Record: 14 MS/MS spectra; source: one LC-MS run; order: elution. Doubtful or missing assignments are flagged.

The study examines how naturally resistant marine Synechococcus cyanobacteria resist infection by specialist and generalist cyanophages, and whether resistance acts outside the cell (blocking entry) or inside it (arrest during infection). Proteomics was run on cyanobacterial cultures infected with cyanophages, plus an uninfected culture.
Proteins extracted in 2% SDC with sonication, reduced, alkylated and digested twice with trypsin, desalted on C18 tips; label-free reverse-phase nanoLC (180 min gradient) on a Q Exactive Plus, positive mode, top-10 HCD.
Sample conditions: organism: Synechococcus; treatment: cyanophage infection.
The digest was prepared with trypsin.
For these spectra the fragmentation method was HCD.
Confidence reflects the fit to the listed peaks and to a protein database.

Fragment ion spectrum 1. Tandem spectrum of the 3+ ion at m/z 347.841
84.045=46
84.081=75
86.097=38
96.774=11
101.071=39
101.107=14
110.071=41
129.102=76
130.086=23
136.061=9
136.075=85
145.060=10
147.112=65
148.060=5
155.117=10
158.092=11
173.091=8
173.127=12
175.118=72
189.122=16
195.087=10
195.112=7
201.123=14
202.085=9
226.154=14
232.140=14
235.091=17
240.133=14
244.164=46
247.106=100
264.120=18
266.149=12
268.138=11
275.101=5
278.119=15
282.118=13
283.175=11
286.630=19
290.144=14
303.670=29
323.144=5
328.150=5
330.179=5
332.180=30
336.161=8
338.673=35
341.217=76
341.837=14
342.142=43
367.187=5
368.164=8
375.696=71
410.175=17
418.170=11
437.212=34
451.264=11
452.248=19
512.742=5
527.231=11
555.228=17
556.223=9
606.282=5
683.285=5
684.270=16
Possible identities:
  QYSGHQPPK (secure)
Modifications: none | Formula: C46H68N14O14
Fragment matches:
m/z 84.045: immonium Q-NH3
m/z 84.081: immonium K-NH3
m/z 101.071: a1
m/z 101.107: immonium K
m/z 110.071: immonium H
m/z 129.102: y1-H2O
m/z 130.086: y1-NH3
m/z 136.075: immonium Y
m/z 145.060: int(SG)
m/z 147.112: y1
m/z 195.087: int(GH)
m/z 195.112: int(PP)
m/z 226.154: y2-H2O
m/z 244.164: y2
m/z 275.101: b2-NH3
m/z 278.119: b5-H2O²⁺
m/z 282.118: int(SGH)
m/z 303.670: y5²⁺
m/z 323.144: int(GHQ)
m/z 332.180: y6²⁺
m/z 341.217: y3
m/z 341.837: precursor-H2O³⁺
m/z 367.187: y7-NH3²⁺
m/z 375.696: y7²⁺
m/z 410.175: int(SGHQ)
m/z 418.170: b4-H2O
m/z 451.264: y4-H2O
m/z 452.248: y4-NH3
m/z 555.228: b5-H2O
m/z 683.285: b6-H2O
m/z 684.270: b6-NH3

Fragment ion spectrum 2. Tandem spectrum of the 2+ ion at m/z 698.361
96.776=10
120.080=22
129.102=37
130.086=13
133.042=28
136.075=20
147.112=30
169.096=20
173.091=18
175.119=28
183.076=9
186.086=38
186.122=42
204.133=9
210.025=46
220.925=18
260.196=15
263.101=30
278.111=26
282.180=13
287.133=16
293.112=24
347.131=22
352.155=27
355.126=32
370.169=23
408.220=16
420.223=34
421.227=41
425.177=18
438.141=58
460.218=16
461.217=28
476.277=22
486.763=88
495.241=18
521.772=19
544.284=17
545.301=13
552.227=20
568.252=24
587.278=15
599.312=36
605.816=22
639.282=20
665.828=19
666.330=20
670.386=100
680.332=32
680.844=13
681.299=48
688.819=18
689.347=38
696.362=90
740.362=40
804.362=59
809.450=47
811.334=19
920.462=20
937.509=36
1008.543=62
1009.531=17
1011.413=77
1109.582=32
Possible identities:
  ANTTAQIGYGSK[Carbamidomethyl]K (favoured)
Fragment matches:
m/z 129.102: y1-H2O
m/z 130.086: y1-NH3
m/z 136.075: immonium Y
m/z 147.112: y1
m/z 186.086: b2
m/z 278.111: int(GYG)
m/z 287.133: b3
m/z 370.169: b4-H2O
m/z 476.277: y4
m/z 587.278: b6
m/z 605.816: y11²⁺
m/z 689.347: precursor-H2O²⁺
m/z 696.362: y6
m/z 740.362: b8-NH3
m/z 809.450: y7
m/z 920.462: b9
m/z 937.509: y8
m/z 1008.543: y9
m/z 1109.582: y10

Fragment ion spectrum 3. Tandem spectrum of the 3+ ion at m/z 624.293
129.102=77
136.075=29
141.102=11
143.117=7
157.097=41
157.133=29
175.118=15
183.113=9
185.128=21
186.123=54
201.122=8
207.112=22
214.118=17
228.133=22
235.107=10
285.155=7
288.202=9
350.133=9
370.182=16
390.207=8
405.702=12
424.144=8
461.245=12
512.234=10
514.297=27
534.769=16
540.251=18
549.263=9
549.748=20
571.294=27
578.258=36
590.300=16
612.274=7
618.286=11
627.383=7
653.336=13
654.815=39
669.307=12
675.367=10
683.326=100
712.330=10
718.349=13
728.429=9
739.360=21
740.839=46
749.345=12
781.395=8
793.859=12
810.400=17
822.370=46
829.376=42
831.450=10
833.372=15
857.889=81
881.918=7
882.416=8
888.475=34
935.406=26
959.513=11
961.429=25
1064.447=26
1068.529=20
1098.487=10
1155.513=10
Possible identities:
  GVAYDPIH[Carbamidomethyl]QDQEATGGR (uncertain)
  GVAYD[Carbamidomethyl]PIHQDQEATGGR (outside chance)
These differ only in where the modification sits.
Fragment matches, assuming the first:
m/z 129.102: a2
m/z 136.075: immonium Y
m/z 157.097: b2
m/z 175.118: y1
m/z 207.112: int(AY-CO)
m/z 228.133: b3
m/z 235.107: int(AY)
m/z 350.133: int(AYD)
m/z 390.207: y4
m/z 461.245: y5
m/z 578.258: y10²⁺
m/z 618.286: precursor-H2O³⁺
m/z 683.326: y12²⁺
m/z 718.349: y7
m/z 740.839: y13²⁺
m/z 822.370: y14²⁺
m/z 833.372: y8
m/z 857.889: y15²⁺
m/z 961.429: y9
m/z 1155.513: y10

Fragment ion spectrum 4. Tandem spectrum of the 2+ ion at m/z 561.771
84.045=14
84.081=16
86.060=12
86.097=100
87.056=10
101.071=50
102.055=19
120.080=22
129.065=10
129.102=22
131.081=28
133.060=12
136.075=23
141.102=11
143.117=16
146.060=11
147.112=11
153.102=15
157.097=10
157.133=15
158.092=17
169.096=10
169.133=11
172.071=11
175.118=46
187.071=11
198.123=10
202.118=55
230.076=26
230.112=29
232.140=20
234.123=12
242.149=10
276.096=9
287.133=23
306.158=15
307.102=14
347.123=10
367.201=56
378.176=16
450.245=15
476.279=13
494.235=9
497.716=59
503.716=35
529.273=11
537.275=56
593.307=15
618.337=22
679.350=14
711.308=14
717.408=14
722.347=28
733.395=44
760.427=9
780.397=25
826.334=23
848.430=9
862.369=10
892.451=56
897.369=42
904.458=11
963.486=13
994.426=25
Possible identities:
  AGEM[Oxidation]VC[Carbamidomethyl]LIGR picked at isotope +1 (uncertain)
Fragment matches:
m/z 84.045: immonium E-H2O
m/z 86.097: immonium L/I
m/z 101.071: a2
m/z 102.055: immonium E
m/z 129.065: b2
m/z 158.092: y1-NH3
m/z 175.118: y1
m/z 230.112: a3
m/z 232.140: y2
m/z 529.273: precursor-CH4SO²⁺
m/z 618.337: y5
m/z 717.408: y6

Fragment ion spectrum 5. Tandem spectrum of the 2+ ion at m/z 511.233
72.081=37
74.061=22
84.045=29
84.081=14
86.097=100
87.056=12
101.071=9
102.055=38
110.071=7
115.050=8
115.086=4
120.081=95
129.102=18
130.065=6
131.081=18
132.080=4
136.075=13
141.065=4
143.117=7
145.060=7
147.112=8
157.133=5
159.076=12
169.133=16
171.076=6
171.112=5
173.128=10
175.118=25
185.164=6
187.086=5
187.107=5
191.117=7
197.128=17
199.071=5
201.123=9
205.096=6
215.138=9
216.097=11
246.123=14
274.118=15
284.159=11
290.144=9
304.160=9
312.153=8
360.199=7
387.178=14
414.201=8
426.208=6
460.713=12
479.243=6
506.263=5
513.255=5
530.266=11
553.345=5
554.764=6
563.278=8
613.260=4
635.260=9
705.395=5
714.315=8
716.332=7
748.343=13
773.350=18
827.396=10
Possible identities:
  SWITDN[Deamidated]ER (uncertain)
Fragment matches:
m/z 74.061: immonium T
m/z 84.045: immonium E-H2O
m/z 86.097: immonium L/I
m/z 102.055: immonium E
m/z 175.118: y1
m/z 246.123: a2
m/z 274.118: b2
m/z 304.160: y2
m/z 635.260: y5
m/z 748.343: y6

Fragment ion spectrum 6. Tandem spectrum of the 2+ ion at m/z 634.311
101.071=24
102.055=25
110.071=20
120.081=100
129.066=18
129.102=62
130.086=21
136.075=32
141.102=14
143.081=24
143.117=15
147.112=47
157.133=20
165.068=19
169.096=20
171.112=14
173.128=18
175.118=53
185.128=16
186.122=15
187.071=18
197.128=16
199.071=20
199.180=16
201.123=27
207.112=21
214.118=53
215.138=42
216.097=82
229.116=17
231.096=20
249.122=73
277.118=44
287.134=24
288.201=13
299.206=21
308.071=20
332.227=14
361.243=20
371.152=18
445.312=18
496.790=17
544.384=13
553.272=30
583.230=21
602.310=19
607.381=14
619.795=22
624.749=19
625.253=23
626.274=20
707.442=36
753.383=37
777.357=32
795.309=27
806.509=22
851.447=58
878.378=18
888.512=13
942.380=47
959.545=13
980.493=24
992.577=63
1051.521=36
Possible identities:
  M[Oxidation]C[Carbamidomethyl]AEAIVEISK picked at isotope +1 (outside chance)
Fragment matches:
m/z 102.055: immonium E
m/z 129.102: y1-H2O
m/z 130.086: y1-NH3
m/z 147.112: y1
m/z 308.071: b2
m/z 888.512: y8
m/z 959.545: y9

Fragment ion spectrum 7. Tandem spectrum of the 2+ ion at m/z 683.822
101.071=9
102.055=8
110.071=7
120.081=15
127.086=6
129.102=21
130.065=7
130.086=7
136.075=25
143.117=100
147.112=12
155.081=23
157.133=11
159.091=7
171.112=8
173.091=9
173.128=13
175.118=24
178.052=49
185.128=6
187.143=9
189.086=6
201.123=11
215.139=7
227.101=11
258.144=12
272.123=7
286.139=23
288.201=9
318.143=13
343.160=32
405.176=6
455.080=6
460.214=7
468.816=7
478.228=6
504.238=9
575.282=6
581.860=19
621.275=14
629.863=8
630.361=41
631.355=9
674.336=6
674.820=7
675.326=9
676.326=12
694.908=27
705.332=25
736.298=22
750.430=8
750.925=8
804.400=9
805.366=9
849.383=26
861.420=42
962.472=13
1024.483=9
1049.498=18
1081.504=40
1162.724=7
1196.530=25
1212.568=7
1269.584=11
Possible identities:
  PGYSLLDC[Carbamidomethyl]QASR (secure)
Modifications: carbamidomethylation on C8 | Formula: C57H91N17O20S
Fragment matches:
m/z 101.071: immonium Q
m/z 127.086: a2
m/z 136.075: immonium Y
m/z 155.081: b2
m/z 175.118: y1
m/z 318.143: b3
m/z 405.176: b4
m/z 621.275: y5
m/z 674.820: precursor-H2O²⁺
m/z 675.326: precursor-H2O²⁺+i
m/z 736.298: y6
m/z 849.383: y7
m/z 962.472: y8
m/z 1049.498: y9
m/z 1212.568: y10
m/z 1269.584: y11

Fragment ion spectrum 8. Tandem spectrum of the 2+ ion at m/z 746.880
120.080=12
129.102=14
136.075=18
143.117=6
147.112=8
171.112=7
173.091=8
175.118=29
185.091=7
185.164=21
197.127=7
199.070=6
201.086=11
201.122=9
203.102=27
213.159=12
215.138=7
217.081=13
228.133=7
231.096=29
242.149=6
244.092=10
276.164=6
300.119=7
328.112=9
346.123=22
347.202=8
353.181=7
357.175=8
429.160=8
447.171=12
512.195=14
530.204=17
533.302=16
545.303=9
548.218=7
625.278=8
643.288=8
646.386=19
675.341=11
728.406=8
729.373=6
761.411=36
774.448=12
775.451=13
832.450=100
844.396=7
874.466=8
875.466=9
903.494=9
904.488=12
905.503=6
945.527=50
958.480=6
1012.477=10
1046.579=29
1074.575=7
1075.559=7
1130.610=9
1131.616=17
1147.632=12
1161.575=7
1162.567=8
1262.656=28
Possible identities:
  TEDTTIADLSVATR (secure)
Modifications: none | Formula: C61H105N17O26
Fragment matches:
m/z 143.117: int(VA-CO)
m/z 171.112: int(VA)
m/z 173.091: int(AT)
m/z 175.118: y1
m/z 197.127: int(TI-H2O)
m/z 199.070: int(DT-H2O)
m/z 201.122: int(LS)
m/z 203.102: a2
m/z 215.138: int(TI)
m/z 217.081: int(DT)
m/z 231.096: b2
m/z 276.164: y2
m/z 328.112: b3-H2O
m/z 346.123: b3
m/z 347.202: y3
m/z 429.160: b4-H2O
m/z 447.171: b4
m/z 530.204: b5-H2O
m/z 533.302: y5
m/z 548.218: b5
m/z 643.288: b6-H2O
m/z 646.386: y6
m/z 761.411: y7
m/z 832.450: y8
m/z 945.527: y9
m/z 1046.579: y10
m/z 1130.610: y11-NH3
m/z 1147.632: y11
m/z 1262.656: y12

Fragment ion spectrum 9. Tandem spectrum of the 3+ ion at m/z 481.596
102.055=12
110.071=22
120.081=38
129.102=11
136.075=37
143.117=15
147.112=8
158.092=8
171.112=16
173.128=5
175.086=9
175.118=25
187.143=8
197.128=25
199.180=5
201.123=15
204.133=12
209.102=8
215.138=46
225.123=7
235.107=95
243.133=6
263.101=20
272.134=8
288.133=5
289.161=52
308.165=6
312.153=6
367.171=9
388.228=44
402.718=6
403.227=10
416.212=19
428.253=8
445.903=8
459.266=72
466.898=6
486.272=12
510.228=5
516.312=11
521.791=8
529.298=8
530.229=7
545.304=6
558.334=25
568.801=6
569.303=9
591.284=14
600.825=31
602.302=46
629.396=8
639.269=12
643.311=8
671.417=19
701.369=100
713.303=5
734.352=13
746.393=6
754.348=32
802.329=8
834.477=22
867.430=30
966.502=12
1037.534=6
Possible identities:
  ELSAAHYLVAVGGR (secure)
Modifications: none | Formula: C64H103N19O19
Fragment matches:
m/z 102.055: a1
m/z 110.071: immonium H
m/z 136.075: immonium Y
m/z 143.117: int(VA-CO)
m/z 158.092: y1-NH3
m/z 171.112: int(VA)
m/z 173.128: int(LS-CO)
m/z 175.118: y1
m/z 201.123: int(LS)
m/z 209.102: int(AH)
m/z 215.138: a2
m/z 225.123: b2-H2O
m/z 243.133: b2
m/z 272.134: y3-NH3
m/z 289.161: y3
m/z 312.153: b3-H2O
m/z 367.171: int(SAAH)
m/z 388.228: y4
m/z 459.266: y5
m/z 486.272: y9²⁺
m/z 521.791: y10²⁺
m/z 558.334: y6
m/z 568.801: b11-H2O²⁺
m/z 591.284: b6-H2O
m/z 600.825: y12²⁺
m/z 671.417: y7
m/z 754.348: b7-H2O
m/z 834.477: y8
m/z 867.430: b8-H2O
m/z 966.502: b9-H2O
m/z 1037.534: b10-H2O

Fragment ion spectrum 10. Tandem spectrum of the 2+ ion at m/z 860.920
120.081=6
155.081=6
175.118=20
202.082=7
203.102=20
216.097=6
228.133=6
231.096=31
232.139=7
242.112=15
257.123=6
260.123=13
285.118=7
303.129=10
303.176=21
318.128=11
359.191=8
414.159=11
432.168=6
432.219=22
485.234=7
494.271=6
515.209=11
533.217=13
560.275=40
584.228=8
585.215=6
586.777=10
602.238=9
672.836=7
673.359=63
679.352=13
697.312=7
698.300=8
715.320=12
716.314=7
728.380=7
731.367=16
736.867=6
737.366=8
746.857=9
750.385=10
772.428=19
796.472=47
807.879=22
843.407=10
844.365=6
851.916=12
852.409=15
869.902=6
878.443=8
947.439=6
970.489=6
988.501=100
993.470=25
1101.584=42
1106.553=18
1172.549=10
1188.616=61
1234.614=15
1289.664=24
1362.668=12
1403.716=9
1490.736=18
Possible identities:
  TESNTSIESVLQEQR (secure)
Modifications: none | Formula: C69H117N21O30
Fragment matches:
m/z 175.118: y1
m/z 202.082: int(SN)
m/z 203.102: a2
m/z 216.097: int(NT)
m/z 231.096: b2
m/z 285.118: int(SNT-H2O)
m/z 303.129: int(SNT)
m/z 303.176: y2
m/z 318.128: b3
m/z 414.159: b4-H2O
m/z 432.168: b4
m/z 432.219: y3
m/z 515.209: b5-H2O
m/z 533.217: b5
m/z 560.275: y4
m/z 602.238: b6-H2O
m/z 673.359: y5
m/z 715.320: b7-H2O
m/z 736.867: y13-H2O²⁺
m/z 737.366: y13-NH3²⁺
m/z 772.428: y6
m/z 844.365: b8-H2O
m/z 851.916: precursor-H2O²⁺
m/z 852.409: precursor-NH3²⁺
m/z 970.489: y8-H2O
m/z 988.501: y8
m/z 1101.584: y9
m/z 1188.616: y10
m/z 1289.664: y11
m/z 1403.716: y12
m/z 1490.736: y13

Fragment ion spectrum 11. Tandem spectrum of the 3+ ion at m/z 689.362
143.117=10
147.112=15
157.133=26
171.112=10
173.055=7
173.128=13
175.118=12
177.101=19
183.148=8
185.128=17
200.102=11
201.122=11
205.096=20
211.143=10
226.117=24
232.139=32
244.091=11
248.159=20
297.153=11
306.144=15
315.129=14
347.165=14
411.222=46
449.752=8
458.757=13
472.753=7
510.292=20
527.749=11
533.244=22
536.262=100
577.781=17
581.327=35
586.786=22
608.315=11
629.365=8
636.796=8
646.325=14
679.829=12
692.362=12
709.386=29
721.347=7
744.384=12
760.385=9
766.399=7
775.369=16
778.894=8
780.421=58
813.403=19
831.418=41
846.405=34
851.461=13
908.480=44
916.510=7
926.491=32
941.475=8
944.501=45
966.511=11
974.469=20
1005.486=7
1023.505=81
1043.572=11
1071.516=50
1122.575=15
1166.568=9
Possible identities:
  ALTSK[Carboxymethyl]ADSLVNGAAQAVYTK (favoured)
Fragment matches:
m/z 147.112: y1
m/z 157.133: a2
m/z 185.128: b2
m/z 200.102: int(GAA)
m/z 248.159: y2
m/z 411.222: y3
m/z 510.292: y4
m/z 581.327: y5
m/z 608.315: b12²⁺
m/z 692.362: y6-NH3
m/z 709.386: y6
m/z 778.894: b16²⁺
m/z 780.421: y7
m/z 851.461: y8
m/z 908.480: y9
m/z 941.475: y18²⁺

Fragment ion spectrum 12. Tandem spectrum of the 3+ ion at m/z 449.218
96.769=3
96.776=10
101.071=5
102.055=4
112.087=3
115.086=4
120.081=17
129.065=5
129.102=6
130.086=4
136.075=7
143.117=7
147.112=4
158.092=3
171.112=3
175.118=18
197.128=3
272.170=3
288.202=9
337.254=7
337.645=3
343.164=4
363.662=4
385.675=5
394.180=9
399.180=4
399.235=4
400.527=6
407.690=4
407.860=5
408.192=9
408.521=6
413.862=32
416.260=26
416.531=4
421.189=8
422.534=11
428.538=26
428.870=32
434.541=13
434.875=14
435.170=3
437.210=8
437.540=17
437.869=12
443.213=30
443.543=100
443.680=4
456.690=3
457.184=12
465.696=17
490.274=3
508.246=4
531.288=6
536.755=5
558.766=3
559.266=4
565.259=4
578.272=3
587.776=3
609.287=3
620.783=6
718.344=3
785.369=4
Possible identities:
  QTTLGYIDQLR, carrying a calcium ion in place of two protons (+37.947 Da) at an undetermined site (favoured)
Fragment matches:
m/z 101.071: a1
m/z 112.087: immonium R-NH3
m/z 136.075: immonium Y
m/z 158.092: y1-NH3
m/z 175.118: y1
m/z 288.202: y2
m/z 399.235: y3-NH3
m/z 416.260: y3
m/z 443.213: precursor-H2O³⁺
m/z 443.543: precursor-NH3³⁺
m/z 508.246: y8²⁺
m/z 558.766: y9²⁺
m/z 559.266: y9²⁺+i

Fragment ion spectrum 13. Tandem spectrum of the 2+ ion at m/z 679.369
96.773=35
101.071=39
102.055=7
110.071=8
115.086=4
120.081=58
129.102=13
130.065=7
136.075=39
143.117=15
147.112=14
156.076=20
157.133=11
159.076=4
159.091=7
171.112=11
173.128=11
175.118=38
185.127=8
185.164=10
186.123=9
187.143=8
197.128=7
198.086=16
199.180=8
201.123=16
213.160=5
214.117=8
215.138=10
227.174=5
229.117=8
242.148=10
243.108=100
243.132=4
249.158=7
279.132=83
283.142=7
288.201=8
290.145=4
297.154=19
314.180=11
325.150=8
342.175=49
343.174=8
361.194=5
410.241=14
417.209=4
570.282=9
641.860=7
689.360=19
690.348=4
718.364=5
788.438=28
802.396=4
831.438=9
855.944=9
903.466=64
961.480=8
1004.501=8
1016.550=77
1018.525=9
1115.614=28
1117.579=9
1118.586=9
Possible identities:
  [Carbamidomethyl]-ANVLDVSQLWR (outside chance)
Fragment matches:
m/z 101.071: a1
m/z 159.091: immonium W
m/z 175.118: y1
m/z 185.164: int(VL-CO)
m/z 186.123: int(NV-CO)
m/z 201.123: int(LD-CO)
m/z 213.160: int(VL)
m/z 214.117: int(NV)
m/z 229.117: int(LD)
m/z 242.148: int(QL)
m/z 243.108: b2
m/z 314.180: a3
m/z 325.150: b3-NH3
m/z 342.175: b3
m/z 361.194: y2
m/z 570.282: b5
m/z 689.360: y5
m/z 788.438: y6
m/z 903.466: y7
m/z 1016.550: y8
m/z 1115.614: y9

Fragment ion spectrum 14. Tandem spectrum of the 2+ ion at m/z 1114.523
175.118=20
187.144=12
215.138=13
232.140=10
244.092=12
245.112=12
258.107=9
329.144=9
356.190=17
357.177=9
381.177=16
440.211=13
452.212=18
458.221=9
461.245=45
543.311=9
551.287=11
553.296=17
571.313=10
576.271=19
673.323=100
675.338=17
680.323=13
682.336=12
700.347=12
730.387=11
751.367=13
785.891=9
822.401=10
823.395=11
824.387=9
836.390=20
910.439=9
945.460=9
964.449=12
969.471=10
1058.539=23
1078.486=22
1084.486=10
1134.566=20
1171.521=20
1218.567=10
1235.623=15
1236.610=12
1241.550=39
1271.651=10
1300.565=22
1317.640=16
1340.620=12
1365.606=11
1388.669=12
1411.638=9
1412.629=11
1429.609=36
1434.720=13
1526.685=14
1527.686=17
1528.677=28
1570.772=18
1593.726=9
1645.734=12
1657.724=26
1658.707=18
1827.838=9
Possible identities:
  TLGEGIEVEESDFAAEVASM[Oxidation]K (probable)
Modifications: oxidation on M20 | Formula: C94H150N22O38S
Fragment matches:
m/z 187.144: a2
m/z 215.138: b2
m/z 244.092: int(GEG)
m/z 357.177: int(LGEG)
m/z 381.177: y3
m/z 440.211: b5-H2O
m/z 452.212: y4
m/z 458.221: b5
m/z 543.311: a6
m/z 551.287: y5
m/z 553.296: b6-H2O
m/z 571.313: b6
m/z 680.323: y6
m/z 682.336: b7-H2O
m/z 700.347: b7
m/z 751.367: y7
m/z 822.401: y8
m/z 910.439: b9-H2O
m/z 969.471: y9
m/z 1084.486: y10
m/z 1171.521: y11
m/z 1241.550: b12-H2O
m/z 1300.565: y12
m/z 1365.606: y13-CH4SO
m/z 1429.609: y13
m/z 1528.677: y14
m/z 1593.726: y15-CH4SO
m/z 1657.724: y15
m/z 1827.838: y17